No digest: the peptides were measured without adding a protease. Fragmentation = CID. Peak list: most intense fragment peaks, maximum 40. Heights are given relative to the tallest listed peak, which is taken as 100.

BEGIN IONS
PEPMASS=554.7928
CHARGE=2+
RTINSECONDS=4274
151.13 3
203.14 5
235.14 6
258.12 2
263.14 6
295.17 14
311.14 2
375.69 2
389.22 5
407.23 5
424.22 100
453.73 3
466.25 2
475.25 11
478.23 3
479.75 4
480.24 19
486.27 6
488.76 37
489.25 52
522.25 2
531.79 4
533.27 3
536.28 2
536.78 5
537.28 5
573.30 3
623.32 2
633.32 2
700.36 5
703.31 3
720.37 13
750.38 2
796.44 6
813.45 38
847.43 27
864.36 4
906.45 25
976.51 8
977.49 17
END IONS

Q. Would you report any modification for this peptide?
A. Nope.

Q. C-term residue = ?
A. Residue: leucine or isoleucine (L/I).

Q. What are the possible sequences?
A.
1. SRLESFWAL 0.99

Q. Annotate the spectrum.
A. 203.14 = y2, 389.22 = y3, 453.73 = b7^2+, 480.24 = b8-H2O^2+, 486.27 = b4, 489.25 = b8^2+, 536.28 = y4, 573.30 = b5, 623.32 = y5, 720.37 = b6, 847.43 = y7-H2O, 906.45 = b7, 977.49 = b8

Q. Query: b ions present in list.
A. b4, b5, b6, b7 and b8.